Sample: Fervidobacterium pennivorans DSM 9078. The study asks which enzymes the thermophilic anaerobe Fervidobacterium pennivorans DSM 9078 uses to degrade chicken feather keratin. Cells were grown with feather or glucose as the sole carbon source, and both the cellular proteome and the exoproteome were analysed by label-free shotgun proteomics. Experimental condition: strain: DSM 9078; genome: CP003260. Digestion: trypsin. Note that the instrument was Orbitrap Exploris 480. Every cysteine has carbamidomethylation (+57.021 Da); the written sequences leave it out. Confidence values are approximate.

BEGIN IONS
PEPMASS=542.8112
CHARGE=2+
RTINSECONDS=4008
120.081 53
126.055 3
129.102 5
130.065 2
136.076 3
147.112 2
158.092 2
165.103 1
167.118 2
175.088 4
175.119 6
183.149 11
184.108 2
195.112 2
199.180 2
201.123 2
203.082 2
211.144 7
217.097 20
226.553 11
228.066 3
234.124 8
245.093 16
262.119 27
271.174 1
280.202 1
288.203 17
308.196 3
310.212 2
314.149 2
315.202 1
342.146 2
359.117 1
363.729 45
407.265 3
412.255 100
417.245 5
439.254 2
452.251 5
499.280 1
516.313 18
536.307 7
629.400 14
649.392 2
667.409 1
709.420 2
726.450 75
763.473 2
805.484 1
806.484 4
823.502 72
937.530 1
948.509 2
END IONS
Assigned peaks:
ion	m/z
y7^2	412.255
y6	726.450
y7	823.502
imm. F	120.081
y6^2	363.729
b2	262.119
y4	516.313
y2	288.203
b2-17	245.093
y5	629.400
internal PI-28	183.149
a2	234.124
internal PI	211.144
internal PPIVE	536.307
y1	175.119
y3	417.245
internal PPIV	407.265
internal PPI	308.196
internal PIVE	439.254
internal PP	195.112
internal PPIVEL	649.392
b3-17	342.146
y1-17	158.092
internal PP-28	167.118
internal PIV	310.212
y6-17	709.420
y5^2	315.202
y2-17	271.174
Top candidate: FNPPIVELR
How sure: 0.99
Modified residues: none | Molecular formula: C51H81N13O13 | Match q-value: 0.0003 | Protein: Dehydrogenase (Ferpe_2053, H9UF06) | Protein positions: 136-144 | Taxon: Fervidobacterium pennivorans | Measured neutral mass: 1083.608 Da | Residues the ladder does not order: F1-N2